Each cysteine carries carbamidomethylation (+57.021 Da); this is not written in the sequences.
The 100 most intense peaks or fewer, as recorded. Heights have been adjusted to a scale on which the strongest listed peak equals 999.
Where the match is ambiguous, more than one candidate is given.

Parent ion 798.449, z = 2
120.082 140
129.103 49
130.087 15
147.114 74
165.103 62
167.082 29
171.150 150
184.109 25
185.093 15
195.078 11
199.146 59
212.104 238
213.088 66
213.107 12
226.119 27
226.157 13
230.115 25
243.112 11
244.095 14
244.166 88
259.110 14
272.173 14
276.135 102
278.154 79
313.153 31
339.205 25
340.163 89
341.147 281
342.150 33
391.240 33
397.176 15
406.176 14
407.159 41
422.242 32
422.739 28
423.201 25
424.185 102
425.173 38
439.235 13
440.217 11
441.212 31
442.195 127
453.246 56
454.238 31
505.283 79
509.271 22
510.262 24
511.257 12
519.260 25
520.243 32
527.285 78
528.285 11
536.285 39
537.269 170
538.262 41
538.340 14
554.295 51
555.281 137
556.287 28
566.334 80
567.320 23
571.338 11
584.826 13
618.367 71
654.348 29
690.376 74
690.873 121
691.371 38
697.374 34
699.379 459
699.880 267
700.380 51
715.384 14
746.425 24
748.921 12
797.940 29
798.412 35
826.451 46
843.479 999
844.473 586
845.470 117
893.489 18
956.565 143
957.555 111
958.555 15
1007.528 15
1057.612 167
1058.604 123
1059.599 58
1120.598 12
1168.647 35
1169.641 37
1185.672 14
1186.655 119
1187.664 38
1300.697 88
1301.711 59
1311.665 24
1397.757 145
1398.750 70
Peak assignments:
y1 +K	147.11
y2 +M	278.15
y3 +I	391.24
y4 +N	505.28
y5 +L	618.37
y6 +Q	746.43
y7 +P	843.48
y7²⁺	422.24
y8 +L	956.57
y9 +T	1057.61
y10 +Q(deam)	1186.66
y11 +N	1300.70
y12 +P	1397.76
y12²⁺	699.38
y13²⁺ +V	748.92
b2 +VV	199.15
y1-H2O	129.10
y1-NH3	130.09
y7-NH3	826.45
y10-H2O	1168.65
y10-H2O²⁺	584.83
y12-H2O²⁺	690.38
y12-NH3²⁺	690.87
a2	171.15
internal-PN-CO	184.11
internal-PN	212.10
internal-PQ	226.12
internal-NQ(deam)	244.10
internal-LPQ	339.21
internal-PNQ(deam)	341.15
internal-VPNQ(deam)	440.22
internal-PNQ(deam)T	442.20
internal-PQLN	453.25
internal-PNQ(deam)TL	555.28
internal-PQLNI	566.33
internal-PQLNIM	697.37
internal-PN M+1	213.11
internal-PNQ(deam) M+1	342.15
y7²⁺ M+1	422.74
internal-PNQ(deam)TL M+1	556.29
y12-NH3²⁺ M+1	691.37
y12²⁺ M+1	699.88
y12²⁺ M+2	700.38
y10-H2O M+1	1169.64
y10 M+1	1187.66
y11 M+1	1301.71
y12 M+1	1398.75
ID: VVPNQ(deam)TLPQLNIMK (medium, 80%) or VVPN(deam)QTLPQLNIMK (very low, 15%)
Taxon: Homo sapiens

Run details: Derived from Homo sapiens. Frag. method: HCD.